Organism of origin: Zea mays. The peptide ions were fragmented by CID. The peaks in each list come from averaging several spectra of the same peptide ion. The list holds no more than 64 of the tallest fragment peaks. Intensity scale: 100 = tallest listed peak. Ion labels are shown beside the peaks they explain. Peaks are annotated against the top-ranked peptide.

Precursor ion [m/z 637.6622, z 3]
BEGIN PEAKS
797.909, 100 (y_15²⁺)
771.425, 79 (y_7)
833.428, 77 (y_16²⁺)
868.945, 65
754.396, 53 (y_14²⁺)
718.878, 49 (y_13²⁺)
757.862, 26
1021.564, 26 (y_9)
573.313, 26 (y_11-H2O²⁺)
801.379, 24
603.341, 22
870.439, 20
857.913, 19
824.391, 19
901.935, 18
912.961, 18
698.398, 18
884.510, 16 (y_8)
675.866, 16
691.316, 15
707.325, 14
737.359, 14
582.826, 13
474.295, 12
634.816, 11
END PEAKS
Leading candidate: SSAASASWAAHLPLEVGTR - 0.99
PTMs: none | Elemental formula: C83H131N25O27 | Monoisotopic mass: 1909.9646 Da | Intensity explained: 55% | Cleavages seen: 7 of 18 | Residues the ladder does not order: S1-A3, S7-A10, P13-R19